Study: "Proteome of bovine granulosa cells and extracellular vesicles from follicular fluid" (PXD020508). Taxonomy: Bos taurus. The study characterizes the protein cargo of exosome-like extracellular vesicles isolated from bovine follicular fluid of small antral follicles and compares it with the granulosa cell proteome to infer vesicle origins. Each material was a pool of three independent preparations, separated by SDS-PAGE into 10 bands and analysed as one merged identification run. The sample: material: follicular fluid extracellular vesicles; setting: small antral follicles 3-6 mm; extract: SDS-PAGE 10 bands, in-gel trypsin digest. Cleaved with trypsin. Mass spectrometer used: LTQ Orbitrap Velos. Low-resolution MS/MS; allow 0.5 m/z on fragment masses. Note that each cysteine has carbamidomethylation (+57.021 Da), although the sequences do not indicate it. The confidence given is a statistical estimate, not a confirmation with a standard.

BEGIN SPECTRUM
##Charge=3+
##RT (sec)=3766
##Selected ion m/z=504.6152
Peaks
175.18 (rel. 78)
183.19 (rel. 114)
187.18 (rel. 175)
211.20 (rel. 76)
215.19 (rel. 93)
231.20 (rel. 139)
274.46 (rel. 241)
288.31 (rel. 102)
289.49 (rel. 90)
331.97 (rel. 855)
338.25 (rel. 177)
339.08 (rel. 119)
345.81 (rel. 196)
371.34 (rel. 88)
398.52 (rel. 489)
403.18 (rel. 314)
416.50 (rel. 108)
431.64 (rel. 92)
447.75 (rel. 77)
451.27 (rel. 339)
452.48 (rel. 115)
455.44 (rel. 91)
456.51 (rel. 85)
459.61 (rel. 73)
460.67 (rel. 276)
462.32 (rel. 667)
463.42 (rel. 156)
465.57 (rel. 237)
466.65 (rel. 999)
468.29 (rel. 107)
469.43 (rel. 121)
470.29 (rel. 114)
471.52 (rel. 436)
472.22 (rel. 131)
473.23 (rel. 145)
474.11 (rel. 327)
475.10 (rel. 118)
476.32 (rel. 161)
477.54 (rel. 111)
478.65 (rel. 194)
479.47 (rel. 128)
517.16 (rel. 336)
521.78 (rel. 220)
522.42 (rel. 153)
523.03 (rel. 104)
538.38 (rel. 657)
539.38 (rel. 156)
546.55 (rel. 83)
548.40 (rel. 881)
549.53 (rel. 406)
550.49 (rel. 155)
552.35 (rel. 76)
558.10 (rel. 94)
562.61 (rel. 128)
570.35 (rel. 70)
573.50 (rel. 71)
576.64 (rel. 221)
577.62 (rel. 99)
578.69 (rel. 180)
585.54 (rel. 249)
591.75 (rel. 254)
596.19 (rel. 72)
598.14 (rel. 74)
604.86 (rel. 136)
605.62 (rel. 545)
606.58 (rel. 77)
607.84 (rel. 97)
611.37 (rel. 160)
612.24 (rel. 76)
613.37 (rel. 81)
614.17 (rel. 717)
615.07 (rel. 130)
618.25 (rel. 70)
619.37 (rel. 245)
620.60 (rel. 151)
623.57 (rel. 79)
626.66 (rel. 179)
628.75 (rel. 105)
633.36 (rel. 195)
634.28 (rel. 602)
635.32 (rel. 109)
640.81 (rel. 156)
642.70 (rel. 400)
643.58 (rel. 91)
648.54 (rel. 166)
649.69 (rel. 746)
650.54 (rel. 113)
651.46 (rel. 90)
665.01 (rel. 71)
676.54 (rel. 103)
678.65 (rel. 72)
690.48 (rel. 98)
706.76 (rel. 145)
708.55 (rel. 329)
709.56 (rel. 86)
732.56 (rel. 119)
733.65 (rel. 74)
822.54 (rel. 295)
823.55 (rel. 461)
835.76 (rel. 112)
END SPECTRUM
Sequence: DVKHPLNGLSLYR
Assignment confidence: 0.99
Also possible: none
Mods: none
Chemical formula: C68H110N20O19
Calculated monoisotopic mass: 1510.8256 Da
Bond coverage: 12 of 12
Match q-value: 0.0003
Species: Bos taurus
Residues whose order the peaks leave open: none
Interpreted peaks: 175.18 = y1 | 187.18 = a2 | 215.19 = b2 | 338.25 = y2 | 345.81 = b6++ or y6-H2O++ | 403.18 = b7++ | 431.64 = b8++ | 451.27 = y3 | 462.32 = b4-H2O | 463.42 = b4-H2O M+1 | 466.65 = y12+++ | 468.29 = y8++ | 517.16 = y9++ | 538.38 = y4 | 539.38 = y4 M+1 | 585.54 = y10++ | 649.69 = y11++ | 690.48 = b6 | 708.55 = y6 | 709.56 = y6 M+1 | 822.54 = y7